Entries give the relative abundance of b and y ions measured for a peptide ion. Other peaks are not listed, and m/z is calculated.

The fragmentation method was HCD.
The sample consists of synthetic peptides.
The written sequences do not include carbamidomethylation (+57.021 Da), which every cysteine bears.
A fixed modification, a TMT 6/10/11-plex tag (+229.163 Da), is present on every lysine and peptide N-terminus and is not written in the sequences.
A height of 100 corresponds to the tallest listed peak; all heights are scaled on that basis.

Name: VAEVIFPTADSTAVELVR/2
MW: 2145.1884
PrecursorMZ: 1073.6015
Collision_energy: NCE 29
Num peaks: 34
175.119 12 y1
274.187 1 y2
329.239 28 b1
387.271 8 y3
400.276 16 b2
516.314 3 y4
529.318 49 b3
615.382 2 y5
628.387 62 b4
686.420 3 y6
703.370 2 y13++
741.471 78 b5
787.467 2 y7
874.499 44 y8
888.539 76 b6
989.526 7 y9
1060.563 3 y10
1086.640 2 b8
1157.677 2 b9
1161.611 5 y11
1258.664 100 y12
1272.704 17 b10
1359.736 2 b11
1405.732 65 y13
1460.783 2 b12
1518.816 44 y14
1531.821 2 b13
1617.885 21 y15
1630.889 2 b14
1746.927 9 y16
1759.932 3 b15
1817.964 22 y17
1873.016 1 b16
1972.084 3 b17

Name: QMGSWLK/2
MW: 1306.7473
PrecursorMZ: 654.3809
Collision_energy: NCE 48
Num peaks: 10
358.229 100 b1
376.276 53 y1
489.269 19 b2
489.360 18 y2
546.291 21 b3
633.323 24 b4
675.439 5 y3
762.471 3 y4
819.402 3 b5
950.533 3 y6

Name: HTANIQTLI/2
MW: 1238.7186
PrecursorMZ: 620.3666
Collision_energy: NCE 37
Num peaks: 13
132.102 3 y1
245.186 11 y2
327.182 100 b4++
367.229 14 b1
383.724 39 b5++
447.753 27 b6++
468.277 12 b2
498.277 9 b7++
539.314 21 b3
653.357 85 b4
766.441 44 b5
894.500 13 b6
995.547 3 b7